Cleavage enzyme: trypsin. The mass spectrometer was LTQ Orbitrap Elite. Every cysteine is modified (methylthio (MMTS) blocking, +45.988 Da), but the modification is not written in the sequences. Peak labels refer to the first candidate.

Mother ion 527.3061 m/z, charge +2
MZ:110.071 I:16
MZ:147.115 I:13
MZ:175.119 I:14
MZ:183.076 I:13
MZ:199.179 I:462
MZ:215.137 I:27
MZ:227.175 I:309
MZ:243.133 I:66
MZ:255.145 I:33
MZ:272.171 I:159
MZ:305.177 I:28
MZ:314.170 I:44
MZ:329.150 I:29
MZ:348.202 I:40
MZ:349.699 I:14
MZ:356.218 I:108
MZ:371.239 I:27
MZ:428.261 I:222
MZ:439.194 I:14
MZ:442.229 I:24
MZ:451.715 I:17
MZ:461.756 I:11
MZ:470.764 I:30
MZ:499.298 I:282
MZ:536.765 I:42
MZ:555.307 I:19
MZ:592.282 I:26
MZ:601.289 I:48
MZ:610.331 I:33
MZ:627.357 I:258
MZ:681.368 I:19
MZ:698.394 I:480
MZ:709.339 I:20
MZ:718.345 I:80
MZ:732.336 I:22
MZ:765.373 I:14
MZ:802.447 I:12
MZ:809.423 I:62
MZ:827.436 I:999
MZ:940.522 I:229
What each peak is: 175.119 = y1 +R; 272.171 = y2 +P; 371.239 = y3 +V; 428.261 = y4 +G; 499.298 = y5 +A; 627.357 = y6 +Q; 698.394 = y7 +A; 349.699 = y7^2; 827.436 = y8 +E; 940.522 = y9 +L; 470.764 = y9^2; 227.175 = b2 +IL; 356.218 = b3 +E; 555.307 = b5 +AQ; 255.145 = y2-NH3; 610.331 = y6-NH3; 681.368 = y7-NH3; 809.423 = y8-H2O; 461.756 = y9-H2O^2; 199.179 = a2; 215.137 = int. LE-CO; 243.133 = int. LE; 314.170 = int. LEA; 442.229 = int. LEAQ
Putative IDs:
1) ILEAQAGVPR: 0.99
PTMs: none | Molecular formula: C46H80N14O14 | Theoretical neutral mass: 1052.5978 Da | Precursor mass error: -0.2 ppm | Intensity explained: 90% | Bond coverage: 9 of 9 | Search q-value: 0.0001 | Termini: one end was not made by the enzyme